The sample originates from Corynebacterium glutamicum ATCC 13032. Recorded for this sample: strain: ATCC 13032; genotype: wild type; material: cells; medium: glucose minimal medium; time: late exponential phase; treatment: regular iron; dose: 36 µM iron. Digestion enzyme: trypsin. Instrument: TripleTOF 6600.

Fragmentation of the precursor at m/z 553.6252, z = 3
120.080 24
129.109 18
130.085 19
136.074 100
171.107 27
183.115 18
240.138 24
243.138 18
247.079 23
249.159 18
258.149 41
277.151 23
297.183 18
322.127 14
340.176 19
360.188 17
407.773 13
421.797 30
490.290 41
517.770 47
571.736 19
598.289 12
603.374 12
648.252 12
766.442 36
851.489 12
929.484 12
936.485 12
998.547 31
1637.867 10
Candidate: LDMVTGLYYLTLEK (fairly high, 90%)
Mods: none
Elemental formula: C77H123N15O23S
Calculated monoisotopic mass: 1657.8637 Da
Mass error: -6.0 ppm
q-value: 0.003
Marked peaks: 490.290 = y4, 603.374 = y5, 766.442 = y6, 929.484 = y7, 130.085 = y1-NH3, 258.149 = y2-H2O, 136.074 = immonium Y